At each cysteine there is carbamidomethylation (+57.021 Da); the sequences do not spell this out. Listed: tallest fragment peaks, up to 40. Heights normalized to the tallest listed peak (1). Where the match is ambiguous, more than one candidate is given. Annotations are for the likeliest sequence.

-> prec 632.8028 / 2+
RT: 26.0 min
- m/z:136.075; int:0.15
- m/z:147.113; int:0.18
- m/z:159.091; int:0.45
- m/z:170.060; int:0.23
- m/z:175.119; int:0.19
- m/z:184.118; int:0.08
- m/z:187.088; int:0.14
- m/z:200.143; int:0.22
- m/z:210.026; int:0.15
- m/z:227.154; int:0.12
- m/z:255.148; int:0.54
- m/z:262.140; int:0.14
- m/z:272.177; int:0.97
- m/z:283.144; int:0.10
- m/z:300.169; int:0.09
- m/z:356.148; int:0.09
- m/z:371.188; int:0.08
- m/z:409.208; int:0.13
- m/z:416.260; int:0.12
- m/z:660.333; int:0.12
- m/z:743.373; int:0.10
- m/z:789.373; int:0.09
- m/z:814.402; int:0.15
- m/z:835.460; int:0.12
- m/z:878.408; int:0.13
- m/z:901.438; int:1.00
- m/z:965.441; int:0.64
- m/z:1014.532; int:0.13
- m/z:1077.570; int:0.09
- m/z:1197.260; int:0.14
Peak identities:
y1 +R: 175.119
y3 +QL: 416.260
y5 +ED: 660.333
y7 +AM(ox): 878.408
y8 +S: 965.441
b2 +WI: 300.169
y6-CH4SO: 743.373
y7-CH4SO: 814.402
y8-CH4SO: 901.438
a2: 272.177
W immonium: 159.091
Rank 1: WISAM(ox)EDQLR
Confidence: 0.99
Competing matches: none found
Calculated mass: 1263.5918 Da | Intensity explained: 57% | Bond coverage: 5 of 9 | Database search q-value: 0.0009 | Order not fixed by the main ion series: W1-I2, A4-M5, E6-D7, Q8-L9

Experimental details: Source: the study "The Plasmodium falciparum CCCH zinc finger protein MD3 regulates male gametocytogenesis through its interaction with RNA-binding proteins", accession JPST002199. Recorded for this sample: organism: Plasmodium falciparum. The protease used was trypsin. Note that fragmentation was by HCD.